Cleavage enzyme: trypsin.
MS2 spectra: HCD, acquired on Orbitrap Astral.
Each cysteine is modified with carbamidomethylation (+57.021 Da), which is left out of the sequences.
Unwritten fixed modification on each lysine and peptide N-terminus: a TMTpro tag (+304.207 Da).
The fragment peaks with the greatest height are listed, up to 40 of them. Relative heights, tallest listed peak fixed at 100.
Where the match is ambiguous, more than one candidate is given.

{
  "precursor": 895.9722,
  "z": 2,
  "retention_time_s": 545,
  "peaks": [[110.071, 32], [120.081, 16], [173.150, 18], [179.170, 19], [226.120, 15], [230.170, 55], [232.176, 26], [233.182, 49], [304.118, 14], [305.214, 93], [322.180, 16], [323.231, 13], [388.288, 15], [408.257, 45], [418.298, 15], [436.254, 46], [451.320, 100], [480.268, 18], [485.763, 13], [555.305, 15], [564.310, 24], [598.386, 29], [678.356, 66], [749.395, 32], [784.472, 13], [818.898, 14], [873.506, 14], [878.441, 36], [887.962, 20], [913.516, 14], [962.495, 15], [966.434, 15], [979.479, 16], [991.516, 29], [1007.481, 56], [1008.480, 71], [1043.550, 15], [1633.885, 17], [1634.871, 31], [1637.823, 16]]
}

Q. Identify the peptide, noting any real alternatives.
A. {"MQNAEEWFK": "near certain, 99%"}

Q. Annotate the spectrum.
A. 120.081 = immonium F | 305.214 = whole tag | 408.257 = a1 | 436.254 = b1 | 451.320 = y1 | 564.310 = b2 | 598.386 = y2 | 678.356 = b3 | 749.395 = b4 | 784.472 = y3 | 878.441 = b5 | 913.516 = y4 | 979.479 = a6 | 1007.481 = b6

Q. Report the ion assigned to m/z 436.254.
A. Assignment for m/z 436.254: b1, i.e. the first residue (M), charge 1+.

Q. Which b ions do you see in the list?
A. b1, b2, b3, b4, b5 and b6.

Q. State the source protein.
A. Neurofilament light polypeptide (NEFL, P07196), residues 273 to 281.

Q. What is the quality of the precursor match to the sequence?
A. Compared with the calculated m/z (895.9732), the error amounts to -1.1 ppm.